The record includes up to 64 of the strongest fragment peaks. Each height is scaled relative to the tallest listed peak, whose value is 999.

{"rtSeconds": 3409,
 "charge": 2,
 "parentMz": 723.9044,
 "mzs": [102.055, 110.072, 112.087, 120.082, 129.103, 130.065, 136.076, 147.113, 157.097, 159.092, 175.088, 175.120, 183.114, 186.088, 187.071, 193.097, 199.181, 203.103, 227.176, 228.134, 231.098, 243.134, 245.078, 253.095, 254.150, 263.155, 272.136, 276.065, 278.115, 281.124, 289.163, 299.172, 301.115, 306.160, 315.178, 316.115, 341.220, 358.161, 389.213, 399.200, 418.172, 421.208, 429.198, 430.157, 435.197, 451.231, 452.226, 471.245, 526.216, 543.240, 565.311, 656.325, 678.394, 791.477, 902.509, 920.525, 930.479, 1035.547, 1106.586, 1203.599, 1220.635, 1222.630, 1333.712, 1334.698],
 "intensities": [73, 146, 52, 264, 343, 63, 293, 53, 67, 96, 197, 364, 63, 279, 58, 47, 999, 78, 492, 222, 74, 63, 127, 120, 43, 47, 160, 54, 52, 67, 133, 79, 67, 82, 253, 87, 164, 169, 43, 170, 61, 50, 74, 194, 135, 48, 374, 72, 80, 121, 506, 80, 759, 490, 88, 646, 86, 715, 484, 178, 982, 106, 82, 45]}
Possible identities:
  ILNADEIIIYNR, 0.99
Mods: none | Chemical formula: C65H107N17O20 | Calculated mass: 1445.7878 Da | Matched intensity: 77% | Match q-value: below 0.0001 | Stretches of unproven order: none
Peak identities: 199.181 = a2 | 1220.635 = y10 | 678.394 = y5 | 1035.547 = y8 | 920.525 = y7 | 565.311 = y4 | 227.176 = b2 | 791.477 = y6 | 1106.586 = y9 | 452.226 = y3 | 175.120 = y1 | 136.076 = Y immonium | 186.088 = int. NA | 228.134 = int. LN | 430.157 = int. NADE | 1203.599 = y10-17 | 358.161 = int. DEI | 341.220 = b3 | 272.136 = y2-17 | 435.197 = y3-17 | 289.163 = y2 | 245.078 = int. DE | 902.509 = y7-18 | 316.115 = int. ADE | 1333.712 = y11 | 656.325 = b6 | 299.172 = int. LNA | 429.198 = int. ADEI | 102.055 = E immonium | 471.245 = int. DEII | 301.115 = int. NAD | 243.134 = int. EI | 187.071 = int. AD | 112.087 = R-17 immonium | 278.115 = int. YN

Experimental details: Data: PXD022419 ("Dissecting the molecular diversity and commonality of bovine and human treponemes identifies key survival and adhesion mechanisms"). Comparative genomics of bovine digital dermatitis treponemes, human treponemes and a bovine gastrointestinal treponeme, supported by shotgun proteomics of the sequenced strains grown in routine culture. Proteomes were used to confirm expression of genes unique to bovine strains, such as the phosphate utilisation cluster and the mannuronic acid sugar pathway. Sample conditions: material: cell pellet. The digest was prepared with trypsin. Measured on Q Exactive.